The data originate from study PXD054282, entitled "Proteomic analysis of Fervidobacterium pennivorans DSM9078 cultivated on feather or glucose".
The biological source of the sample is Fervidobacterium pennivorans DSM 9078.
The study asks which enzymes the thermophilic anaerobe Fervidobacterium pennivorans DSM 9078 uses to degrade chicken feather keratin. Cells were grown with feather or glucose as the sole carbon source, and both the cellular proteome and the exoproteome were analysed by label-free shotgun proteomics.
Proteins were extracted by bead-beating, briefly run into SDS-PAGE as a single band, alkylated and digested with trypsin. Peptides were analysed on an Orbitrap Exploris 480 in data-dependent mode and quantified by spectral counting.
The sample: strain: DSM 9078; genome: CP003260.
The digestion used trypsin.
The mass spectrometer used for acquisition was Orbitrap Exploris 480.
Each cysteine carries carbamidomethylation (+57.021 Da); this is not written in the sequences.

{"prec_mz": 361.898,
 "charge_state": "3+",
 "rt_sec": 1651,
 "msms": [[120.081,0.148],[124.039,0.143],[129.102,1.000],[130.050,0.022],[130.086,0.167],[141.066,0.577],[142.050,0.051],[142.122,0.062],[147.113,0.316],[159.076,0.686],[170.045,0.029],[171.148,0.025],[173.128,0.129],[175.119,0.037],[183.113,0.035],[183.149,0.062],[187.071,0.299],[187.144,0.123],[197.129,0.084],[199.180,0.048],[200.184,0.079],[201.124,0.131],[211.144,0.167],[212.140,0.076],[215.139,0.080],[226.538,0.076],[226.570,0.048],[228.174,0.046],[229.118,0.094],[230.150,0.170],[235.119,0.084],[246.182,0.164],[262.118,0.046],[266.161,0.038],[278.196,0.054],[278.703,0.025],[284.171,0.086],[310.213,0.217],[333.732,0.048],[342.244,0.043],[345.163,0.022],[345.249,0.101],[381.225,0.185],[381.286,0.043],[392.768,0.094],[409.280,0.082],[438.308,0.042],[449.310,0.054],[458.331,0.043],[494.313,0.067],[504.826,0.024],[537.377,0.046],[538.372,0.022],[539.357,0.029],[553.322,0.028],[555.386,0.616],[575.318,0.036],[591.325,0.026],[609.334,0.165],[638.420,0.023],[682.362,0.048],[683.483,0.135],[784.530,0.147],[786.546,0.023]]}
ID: GEITKPLVVK
Reliability: secure, 99%
Modified residues: none
Elemental formula: C50H90N12O14
Cleavages seen: 8 of 9
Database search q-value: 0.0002
From protein: Large ribosomal subunit protein uL15 (rplO, H9UD78)
Protein's organism: Fervidobacterium pennivorans
Stretches of unproven order: G1-E2
Annotated peaks:
129.102  y1-H2O
130.086  y1-NH3
147.113  y1
159.076  a2
173.128  y3++
183.149  PL-CO internal
187.071  b2
187.144  IT-CO internal
197.129  IT-H2O internal
211.144  PL internal
212.140  TK-H2O internal
215.139  IT internal
230.150  TK internal
246.182  y2
278.196  y5++
310.213  PLV internal
333.732  y6-NH3++
342.244  y6++
345.249  y3
392.768  y7++
409.280  PLVV internal
438.308  KPLV internal
449.310  y8++
458.331  y4
504.826  y9-H2O++
555.386  y5
683.483  y6
784.530  y7